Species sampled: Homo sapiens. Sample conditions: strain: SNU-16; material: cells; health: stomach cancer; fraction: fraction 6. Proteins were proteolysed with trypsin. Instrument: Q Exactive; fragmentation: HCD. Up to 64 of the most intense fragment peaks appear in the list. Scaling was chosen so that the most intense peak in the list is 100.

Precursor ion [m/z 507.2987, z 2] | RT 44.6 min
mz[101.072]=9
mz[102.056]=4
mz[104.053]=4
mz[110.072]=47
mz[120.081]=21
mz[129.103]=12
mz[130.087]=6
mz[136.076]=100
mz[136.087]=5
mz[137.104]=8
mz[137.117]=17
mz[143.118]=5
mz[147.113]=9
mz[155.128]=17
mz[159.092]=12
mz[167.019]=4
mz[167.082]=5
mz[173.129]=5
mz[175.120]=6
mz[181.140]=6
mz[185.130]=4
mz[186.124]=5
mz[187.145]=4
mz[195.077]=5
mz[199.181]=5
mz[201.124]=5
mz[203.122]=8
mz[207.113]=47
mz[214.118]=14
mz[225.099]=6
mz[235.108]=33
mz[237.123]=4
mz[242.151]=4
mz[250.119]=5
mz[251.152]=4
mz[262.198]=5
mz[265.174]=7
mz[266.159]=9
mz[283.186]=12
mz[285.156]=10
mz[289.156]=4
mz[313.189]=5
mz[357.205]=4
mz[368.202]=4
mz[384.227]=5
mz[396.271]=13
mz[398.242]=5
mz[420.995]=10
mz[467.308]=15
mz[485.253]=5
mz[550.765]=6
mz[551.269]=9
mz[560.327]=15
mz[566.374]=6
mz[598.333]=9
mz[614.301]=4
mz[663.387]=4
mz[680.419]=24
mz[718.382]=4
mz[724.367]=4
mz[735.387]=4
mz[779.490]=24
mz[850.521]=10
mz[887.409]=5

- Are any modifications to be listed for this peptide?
  Yes - a heavy SILAC label on K9.

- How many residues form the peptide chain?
  Residue count: 9.

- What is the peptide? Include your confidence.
  YAVNVALQK[+8.0142], probability 99%

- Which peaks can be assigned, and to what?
  136.08 [imm. Y] | 207.11 [a2] | 235.11 [b2] | 680.42 [y6] | 779.49 [y7] | 155.13 [y1] | 137.12 [y1-H2O] | 467.31 [y4] | 214.12 [int VN] | 396.27 [y3] | 283.19 [y2] | 850.52 [y8] | 285.16 [int AVN] | 266.16 [y2-NH3] | 101.07 [imm. Q] | 265.17 [y2-H2O] | 566.37 [y5] | 398.24 [int NVAL] | 186.12 [int VN-CO] | 384.23 [int AVNV] | 313.19 [int VNV] | 242.15 [int LQ] | 185.13 [int AL] | 663.39 [y6-NH3]

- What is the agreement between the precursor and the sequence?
  By calculation the m/z is 507.2971, which means an error of +3.1 ppm.

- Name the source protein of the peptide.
  Fanconi anemia group I protein (FANCI, Q9NVI1), residues 841 to 849.